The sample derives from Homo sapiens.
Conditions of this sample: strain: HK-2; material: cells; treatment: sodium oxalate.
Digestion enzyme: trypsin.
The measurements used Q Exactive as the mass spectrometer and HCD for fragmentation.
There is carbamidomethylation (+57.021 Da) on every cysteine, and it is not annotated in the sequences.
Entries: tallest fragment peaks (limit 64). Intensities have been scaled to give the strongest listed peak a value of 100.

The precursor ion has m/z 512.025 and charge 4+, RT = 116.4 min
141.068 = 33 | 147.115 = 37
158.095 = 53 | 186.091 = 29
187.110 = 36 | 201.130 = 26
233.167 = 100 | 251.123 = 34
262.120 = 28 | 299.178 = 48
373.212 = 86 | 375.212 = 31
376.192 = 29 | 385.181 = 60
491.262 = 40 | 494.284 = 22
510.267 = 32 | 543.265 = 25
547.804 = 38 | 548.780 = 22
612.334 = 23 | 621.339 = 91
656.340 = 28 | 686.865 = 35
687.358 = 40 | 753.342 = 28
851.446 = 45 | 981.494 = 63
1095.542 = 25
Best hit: NALFNLMFLDLDKHPEK (90%)
Mods: none
Chemical formula: C94H145N23O26S
Monoisotopic mass: 2044.0452 Da
Cleavages seen: 9 of 16
Observed mass: 2044.071 Da
Stretches of unproven order: N1-A2, F4-L6, D10-K13, P15-E16
Assigned peaks: 147.115: y(1), 158.095: a(2), 186.091: b(2), 187.110: y(3)++, 262.120: internal FN, 299.178: b(3), 373.212: y(3), 376.192: internal FLD, 491.262: y(8)++, 510.267: y(4), 543.265: b(5)-NH3, 547.804: y(9)++, 612.334: y(10)-H2O++, 621.339: y(10)++, 656.340: b(6)-NH3, 686.865: y(11)++